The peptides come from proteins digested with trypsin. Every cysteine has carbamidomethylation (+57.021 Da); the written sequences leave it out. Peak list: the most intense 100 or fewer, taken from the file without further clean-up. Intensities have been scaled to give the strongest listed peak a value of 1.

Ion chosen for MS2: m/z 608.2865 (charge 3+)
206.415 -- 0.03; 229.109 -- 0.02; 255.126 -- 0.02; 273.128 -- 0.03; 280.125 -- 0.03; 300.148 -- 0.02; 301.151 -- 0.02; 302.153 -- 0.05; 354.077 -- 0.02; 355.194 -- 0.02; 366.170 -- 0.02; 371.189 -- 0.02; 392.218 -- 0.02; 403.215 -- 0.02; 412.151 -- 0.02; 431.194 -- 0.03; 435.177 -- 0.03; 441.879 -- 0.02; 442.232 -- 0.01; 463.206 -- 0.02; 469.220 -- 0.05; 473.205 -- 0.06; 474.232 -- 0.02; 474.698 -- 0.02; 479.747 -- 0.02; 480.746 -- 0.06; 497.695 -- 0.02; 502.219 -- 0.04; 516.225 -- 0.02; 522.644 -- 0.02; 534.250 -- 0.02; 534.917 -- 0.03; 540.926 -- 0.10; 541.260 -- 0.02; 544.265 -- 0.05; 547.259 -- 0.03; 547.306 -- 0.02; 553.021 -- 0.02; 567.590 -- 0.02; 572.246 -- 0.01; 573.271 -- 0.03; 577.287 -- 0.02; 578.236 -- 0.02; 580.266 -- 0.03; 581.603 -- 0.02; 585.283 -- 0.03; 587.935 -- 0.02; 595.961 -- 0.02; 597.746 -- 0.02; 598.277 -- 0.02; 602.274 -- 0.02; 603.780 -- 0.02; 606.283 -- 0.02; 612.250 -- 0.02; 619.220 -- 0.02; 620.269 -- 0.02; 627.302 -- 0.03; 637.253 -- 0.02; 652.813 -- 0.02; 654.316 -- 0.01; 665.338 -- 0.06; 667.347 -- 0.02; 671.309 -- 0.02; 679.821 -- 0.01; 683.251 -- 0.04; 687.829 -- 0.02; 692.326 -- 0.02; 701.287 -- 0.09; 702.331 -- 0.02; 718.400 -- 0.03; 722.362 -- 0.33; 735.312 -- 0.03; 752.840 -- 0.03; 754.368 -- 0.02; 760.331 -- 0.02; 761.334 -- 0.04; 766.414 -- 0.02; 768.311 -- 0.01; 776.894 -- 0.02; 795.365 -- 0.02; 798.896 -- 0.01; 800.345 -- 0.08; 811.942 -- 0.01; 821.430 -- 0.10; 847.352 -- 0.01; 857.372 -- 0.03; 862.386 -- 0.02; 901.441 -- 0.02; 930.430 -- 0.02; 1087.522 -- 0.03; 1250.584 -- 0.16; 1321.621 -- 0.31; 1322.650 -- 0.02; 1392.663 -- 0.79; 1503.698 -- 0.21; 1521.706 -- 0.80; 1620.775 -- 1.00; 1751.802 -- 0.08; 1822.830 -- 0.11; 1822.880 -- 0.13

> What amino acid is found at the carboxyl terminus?
It is arginine (R).

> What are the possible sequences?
{"AMVEAAYEHVGPVYMR": 0.99}

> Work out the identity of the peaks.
{"302.153": "b3", "371.189": "int VEAA", "431.194": "b4", "469.220": "y3", "479.747": "y8++", "540.926": "y14+++", "541.260": "y14+++ isotope", "544.265": "y9++", "573.271": "b6", "652.813": "y11-NH3++", "665.338": "y5", "687.829": "y12-H2O++", "722.362": "y6", "752.840": "y13-NH3++", "821.430": "y7", "847.352": "b8-H2O", "1087.522": "y9", "1250.584": "y10", "1321.621": "y11", "1392.663": "y12", "1503.698": "y13-H2O", "1521.706": "y13", "1620.775": "y14", "1751.802": "y15"}